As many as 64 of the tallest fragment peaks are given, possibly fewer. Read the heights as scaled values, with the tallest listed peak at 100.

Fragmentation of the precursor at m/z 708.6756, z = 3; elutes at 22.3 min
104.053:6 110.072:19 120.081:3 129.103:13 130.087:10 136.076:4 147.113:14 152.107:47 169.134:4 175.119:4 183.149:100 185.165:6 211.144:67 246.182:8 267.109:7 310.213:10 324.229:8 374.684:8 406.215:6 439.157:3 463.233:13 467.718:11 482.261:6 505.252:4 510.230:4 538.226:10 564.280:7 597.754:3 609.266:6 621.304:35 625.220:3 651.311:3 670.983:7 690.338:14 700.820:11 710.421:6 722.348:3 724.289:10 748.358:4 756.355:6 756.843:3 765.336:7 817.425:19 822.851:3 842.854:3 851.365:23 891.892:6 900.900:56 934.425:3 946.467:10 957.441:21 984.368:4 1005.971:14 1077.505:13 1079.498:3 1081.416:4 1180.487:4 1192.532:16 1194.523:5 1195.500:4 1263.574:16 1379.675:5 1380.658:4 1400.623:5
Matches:
* IPIVGDEHADMEK(cr)GTGC(cam)VK	0.99
Modifications: crotonylation on K13 and carbamidomethylation on C17
Calculated mass: 2123.0027 Da
Precursor error: +1.1 ppm
Backbone bonds with an ion: 18 of 18
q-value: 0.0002
Peak identities:
104.053 6 immonium M
110.072 19 immonium H
120.081 3 n/a
129.103 13 y(1)-H2O
130.087 10 y(1)-NH3
136.076 4 n/a
147.113 14 y(1)
152.107 47 n/a
169.134 4 n/a
175.119 4 n/a
183.149 100 a(2)
185.165 6 n/a
211.144 67 b(2)
246.182 8 y(2)
267.109 7 internal EH
310.213 10 internal PIV
324.229 8 b(3)
374.684 8 n/a
406.215 6 y(3)
439.157 3 internal GDEH
463.233 13 y(4)
467.718 11 n/a
482.261 6 internal PIVGD
505.252 4 n/a
510.230 4 n/a
538.226 10 n/a
564.280 7 y(5)
597.754 3 n/a
609.266 6 n/a
621.304 35 y(6)
625.220 3 n/a
651.311 3 n/a
670.983 7 y(18)^3
690.338 14 n/a
700.820 11 y(12)^2
710.421 6 n/a
722.348 3 n/a
724.289 10 n/a
748.358 4 n/a
756.355 6 n/a
756.843 3 n/a
765.336 7 y(13)^2
817.425 19 y(7)
822.851 3 y(14)^2
842.854 3 y(15)-NH3^2
851.365 23 y(15)^2
891.892 6 y(16)-H2O^2
900.900 56 y(16)^2
934.425 3 n/a
946.467 10 y(8)
957.441 21 y(17)^2
984.368 4 n/a
1005.971 14 y(18)^2
1077.505 13 y(9)
1079.498 3 n/a
1081.416 4 n/a
1180.487 4 n/a
1192.532 16 y(10)
1194.523 5 n/a
1195.500 4 n/a
1263.574 16 y(11)
1379.675 5 n/a
1380.658 4 n/a
1400.623 5 y(12)

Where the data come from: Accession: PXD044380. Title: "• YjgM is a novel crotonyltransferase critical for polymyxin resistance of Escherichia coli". The origin of the sample is Escherichia coli. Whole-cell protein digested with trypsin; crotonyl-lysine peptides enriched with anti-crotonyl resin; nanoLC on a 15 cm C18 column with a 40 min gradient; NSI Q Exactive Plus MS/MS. Sample conditions: material: whole-cell protein; genotype: wild type; extract: crotonyl-lysine peptide enrichment. The protein sample was treated with trypsin for digestion. For these spectra the fragmentation method was HCD.